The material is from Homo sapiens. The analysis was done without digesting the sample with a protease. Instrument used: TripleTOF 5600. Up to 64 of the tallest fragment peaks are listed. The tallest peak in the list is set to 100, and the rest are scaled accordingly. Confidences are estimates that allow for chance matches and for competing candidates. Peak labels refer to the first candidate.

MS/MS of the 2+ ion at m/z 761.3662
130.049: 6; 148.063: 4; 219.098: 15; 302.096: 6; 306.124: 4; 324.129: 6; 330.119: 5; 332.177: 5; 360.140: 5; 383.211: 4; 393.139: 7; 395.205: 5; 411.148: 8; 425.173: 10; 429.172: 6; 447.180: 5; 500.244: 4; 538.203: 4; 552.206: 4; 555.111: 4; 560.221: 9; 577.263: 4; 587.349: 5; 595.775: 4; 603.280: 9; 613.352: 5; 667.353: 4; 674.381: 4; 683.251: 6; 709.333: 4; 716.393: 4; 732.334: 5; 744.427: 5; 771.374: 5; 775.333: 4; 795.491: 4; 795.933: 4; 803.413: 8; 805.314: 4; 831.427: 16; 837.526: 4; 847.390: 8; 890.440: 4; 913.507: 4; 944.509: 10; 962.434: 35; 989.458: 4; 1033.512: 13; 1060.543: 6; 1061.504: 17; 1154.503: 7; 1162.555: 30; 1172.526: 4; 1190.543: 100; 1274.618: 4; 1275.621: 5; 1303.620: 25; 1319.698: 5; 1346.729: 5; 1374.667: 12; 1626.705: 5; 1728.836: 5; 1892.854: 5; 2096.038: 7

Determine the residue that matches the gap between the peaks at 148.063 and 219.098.
They sit 71.035 apart, and that matches alanine (A) (residue mass 71.037).

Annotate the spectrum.
- b1, 130.05
- y1, 148.06
- y2, 219.10
- y3, 332.18
- b3, 360.14
- b4-H2O, 429.17
- b4, 447.18
- RDVE internal, 500.24
- b5-H2O, 560.22
- b10++, 595.78
- y7, 831.43
- b7, 847.39
- y8, 944.51
- b8, 962.43
- a9, 1033.51
- b9, 1061.50
- y10, 1162.56
- b10-H2O, 1172.53
- b10, 1190.54
- y11-NH3, 1274.62
- a11, 1275.62
- b11, 1303.62
- b12, 1374.67

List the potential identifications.
(ac)-STESMIRDVELAE
Probability: 0.99

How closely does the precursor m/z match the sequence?
m/z (calc) = 761.3587; error = +9.9 ppm.

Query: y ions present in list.
y1, y2, y3, y7, y8 and y10.